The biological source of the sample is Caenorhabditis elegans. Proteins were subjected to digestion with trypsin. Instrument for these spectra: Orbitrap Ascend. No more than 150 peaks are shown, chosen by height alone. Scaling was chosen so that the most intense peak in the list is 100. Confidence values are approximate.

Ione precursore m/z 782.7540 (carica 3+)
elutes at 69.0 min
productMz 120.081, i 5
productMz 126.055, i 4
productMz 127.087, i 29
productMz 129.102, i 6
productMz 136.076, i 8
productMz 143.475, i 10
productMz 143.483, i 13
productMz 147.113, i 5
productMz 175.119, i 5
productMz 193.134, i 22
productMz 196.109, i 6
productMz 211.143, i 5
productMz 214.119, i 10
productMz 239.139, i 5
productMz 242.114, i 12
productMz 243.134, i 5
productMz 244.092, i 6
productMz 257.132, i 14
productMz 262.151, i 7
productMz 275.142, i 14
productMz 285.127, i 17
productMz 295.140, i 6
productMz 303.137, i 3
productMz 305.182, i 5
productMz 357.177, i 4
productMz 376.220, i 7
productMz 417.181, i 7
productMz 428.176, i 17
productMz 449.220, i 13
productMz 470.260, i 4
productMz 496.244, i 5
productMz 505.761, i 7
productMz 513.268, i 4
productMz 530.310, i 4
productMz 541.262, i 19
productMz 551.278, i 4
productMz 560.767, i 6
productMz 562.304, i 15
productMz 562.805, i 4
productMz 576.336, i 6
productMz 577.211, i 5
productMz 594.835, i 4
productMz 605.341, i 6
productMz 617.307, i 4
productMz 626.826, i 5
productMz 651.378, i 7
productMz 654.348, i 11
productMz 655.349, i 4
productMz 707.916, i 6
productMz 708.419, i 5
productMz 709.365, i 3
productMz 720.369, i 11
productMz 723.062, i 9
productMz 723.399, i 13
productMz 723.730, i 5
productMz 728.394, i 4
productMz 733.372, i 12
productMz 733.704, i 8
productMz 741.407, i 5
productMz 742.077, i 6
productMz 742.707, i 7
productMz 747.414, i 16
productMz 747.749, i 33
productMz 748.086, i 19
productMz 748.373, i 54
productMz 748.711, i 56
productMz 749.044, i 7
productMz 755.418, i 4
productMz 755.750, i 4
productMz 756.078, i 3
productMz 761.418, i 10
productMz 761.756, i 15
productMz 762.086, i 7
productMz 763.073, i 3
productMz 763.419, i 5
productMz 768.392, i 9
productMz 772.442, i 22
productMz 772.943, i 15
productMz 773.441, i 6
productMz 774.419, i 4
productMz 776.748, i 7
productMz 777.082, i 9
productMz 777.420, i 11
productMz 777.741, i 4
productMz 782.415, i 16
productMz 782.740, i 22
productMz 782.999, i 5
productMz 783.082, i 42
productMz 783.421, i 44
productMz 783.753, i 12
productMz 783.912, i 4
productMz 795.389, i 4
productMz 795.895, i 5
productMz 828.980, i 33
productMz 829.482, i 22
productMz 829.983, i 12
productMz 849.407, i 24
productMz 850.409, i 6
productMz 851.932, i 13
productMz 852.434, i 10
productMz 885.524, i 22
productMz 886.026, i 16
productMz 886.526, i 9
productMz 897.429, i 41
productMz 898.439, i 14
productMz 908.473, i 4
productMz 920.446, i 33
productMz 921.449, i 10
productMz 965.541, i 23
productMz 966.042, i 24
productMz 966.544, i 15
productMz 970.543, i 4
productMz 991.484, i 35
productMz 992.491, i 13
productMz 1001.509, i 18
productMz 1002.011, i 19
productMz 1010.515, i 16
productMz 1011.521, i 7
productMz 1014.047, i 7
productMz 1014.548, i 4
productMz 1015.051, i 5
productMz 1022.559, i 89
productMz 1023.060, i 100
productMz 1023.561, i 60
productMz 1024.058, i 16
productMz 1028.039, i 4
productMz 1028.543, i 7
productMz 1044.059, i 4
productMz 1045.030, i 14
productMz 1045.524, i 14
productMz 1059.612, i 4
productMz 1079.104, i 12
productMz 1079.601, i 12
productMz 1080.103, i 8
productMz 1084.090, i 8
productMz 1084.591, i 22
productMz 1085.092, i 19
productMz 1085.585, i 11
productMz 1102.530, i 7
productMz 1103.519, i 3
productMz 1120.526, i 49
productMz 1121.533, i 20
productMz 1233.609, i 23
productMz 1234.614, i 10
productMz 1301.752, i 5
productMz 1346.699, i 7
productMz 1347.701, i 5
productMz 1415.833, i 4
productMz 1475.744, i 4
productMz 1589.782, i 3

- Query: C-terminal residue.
  It is lysine (K).

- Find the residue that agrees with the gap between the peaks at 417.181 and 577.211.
  Between the peaks lies a gap of 160.030, matching cysteine (C) with carbamidomethylation, for which the residue mass is 160.031.

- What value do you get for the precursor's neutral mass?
  Applying (m/z − 1.00728) × 3 yields 2345.240 Da.

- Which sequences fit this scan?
  [Acetyl]-M[Oxidation]INC[Carbamidomethyl]LLELLELRVDTVAGTK 90%

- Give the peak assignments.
  147.11  y1 +K
305.18  y3 +GT
376.22  y4 +A
576.34  y6 +TV
1059.61  y10
530.31  y10^2
594.84  y11^2 +E
1301.75  y12 +L
651.38  y12^2
707.92  y13^2 +L
772.44  y14^2 +E
828.98  y15^2 +L
885.52  y16^2 +L
965.54  y17^2 +C[Carbamidomethyl]
1022.56  y18^2 +N
1079.10  y19^2 +I
303.14  b2 +[Acetyl]-M[Oxidation]I
417.18  b3 +N
577.21  b4 +C[Carbamidomethyl]
129.10  y1-H2O
1014.05  y18-NH3^2
239.14  b2-CH4SO
285.13  b2-H2O
275.14  a2
761.42  precursor-CH4SO^3
776.75  precursor-H2O^3
708.42  y13^2 13C
761.76  precursor-CH4SO^3 13C
762.09  precursor-CH4SO^3 13C2
772.94  y14^2 13C
773.44  y14^2 13C2
777.08  precursor-H2O^3 13C
777.42  precursor-H2O^3 13C2
829.48  y15^2 13C
829.98  y15^2 13C2
886.03  y16^2 13C
886.53  y16^2 13C2
966.04  y17^2 13C
966.54  y17^2 13C2
1014.55  y18-NH3^2 13C
1015.05  y18-NH3^2 13C2
1023.06  y18^2 13C
1023.56  y18^2 13C2
1024.06  y18^2 13C3
1079.60  y19^2 13C
1080.10  y19^2 13C2